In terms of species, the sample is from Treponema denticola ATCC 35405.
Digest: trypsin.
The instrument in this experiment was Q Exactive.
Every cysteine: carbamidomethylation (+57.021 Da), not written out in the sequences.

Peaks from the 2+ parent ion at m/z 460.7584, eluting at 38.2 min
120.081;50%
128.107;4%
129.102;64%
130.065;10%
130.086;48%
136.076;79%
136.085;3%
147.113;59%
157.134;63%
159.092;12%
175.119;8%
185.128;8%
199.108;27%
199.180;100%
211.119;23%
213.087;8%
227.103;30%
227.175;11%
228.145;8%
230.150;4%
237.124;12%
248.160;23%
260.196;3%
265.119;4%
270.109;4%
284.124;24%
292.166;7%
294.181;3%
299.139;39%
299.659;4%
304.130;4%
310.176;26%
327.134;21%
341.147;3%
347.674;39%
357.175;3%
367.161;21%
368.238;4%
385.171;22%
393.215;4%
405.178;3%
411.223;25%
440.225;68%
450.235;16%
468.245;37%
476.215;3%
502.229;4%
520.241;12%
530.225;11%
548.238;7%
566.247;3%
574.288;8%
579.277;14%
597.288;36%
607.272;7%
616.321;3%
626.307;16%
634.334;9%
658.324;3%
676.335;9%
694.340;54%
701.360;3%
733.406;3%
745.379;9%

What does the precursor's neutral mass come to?
919.502 Da, i.e. (m/z − 1.00728) × 2.

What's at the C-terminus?
Lysine (K)

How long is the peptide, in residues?
8 residues long.

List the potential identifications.
LLPEGTYK 0.99

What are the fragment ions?
129.10  y1-H2O
130.09  y1-NH3
136.08  imm(Y)
147.11  y1
199.11  int(PE-CO)
199.18  a2
227.10  int(PE)
227.18  b2
237.12  int(TY-CO)
265.12  int(TY)
284.12  int(PEG)
292.17  y2-H2O
310.18  y2
347.67  y6^2
385.17  int(PEGT)
393.22  y3-H2O
411.22  y3
450.24  y4-H2O
468.25  y4
548.24  int(PEGTY)
579.28  y5-H2O
597.29  y5
676.34  y6-H2O
694.34  y6

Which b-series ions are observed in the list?
b2.

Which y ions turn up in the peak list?
y1, y2, y3, y4, y5 and y6.

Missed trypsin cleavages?
Zero.

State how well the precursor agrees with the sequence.
The error is +0.8 ppm relative to the theoretical m/z of 460.7580.